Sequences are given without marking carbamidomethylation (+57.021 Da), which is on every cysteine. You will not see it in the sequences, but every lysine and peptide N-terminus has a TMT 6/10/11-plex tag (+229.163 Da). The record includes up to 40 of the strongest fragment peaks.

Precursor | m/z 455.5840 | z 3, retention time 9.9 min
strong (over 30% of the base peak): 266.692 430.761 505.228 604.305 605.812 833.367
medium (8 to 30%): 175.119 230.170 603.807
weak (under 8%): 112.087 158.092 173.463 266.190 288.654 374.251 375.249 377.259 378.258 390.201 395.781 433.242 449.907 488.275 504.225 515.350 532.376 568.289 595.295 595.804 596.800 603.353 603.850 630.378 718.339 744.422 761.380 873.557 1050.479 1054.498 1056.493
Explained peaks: [(175.119, "y1 +R"), (532.376, "y2 +K"), (266.692, "y2^2"), (430.761, "y5^2 +VND"), (488.275, "y6^2 +D"), (390.201, "b1 +C"), (505.228, "b2 +D"), (718.339, "b4 +VN"), (833.367, "b5 +D"), (158.092, "y1-NH3"), (515.350, "y2-NH3"), (630.378, "y3-NH3"), (744.422, "y4-NH3"), (449.907, "precursor-NH3^3"), (112.087, "imm. R-NH3"), (230.170, "tag ion")]
Interpretation: CDVNDKR
Match confidence: firm
Formula: C50[13C]8H99N15[15N]2O18S
Calculated mass: 1363.7284 Da
Mass error: +1.3 ppm
Share of listed intensity explained: 65%
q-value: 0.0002
From protein: Ras-related protein Rab-8A (RAB8A, P61006)
Residues: 123-129
Species: Homo sapiens
Order not shown by the fragments: V3-N4

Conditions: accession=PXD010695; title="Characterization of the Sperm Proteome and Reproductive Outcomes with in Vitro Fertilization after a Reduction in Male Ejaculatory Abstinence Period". Source species: Homo sapiens. Recorded for this sample: material: sperm from semen; clinical group: normal. Peptides were produced with trypsin as the protease. Tandem mass spectra were obtained on Orbitrap Fusion by means of HCD fragmentation.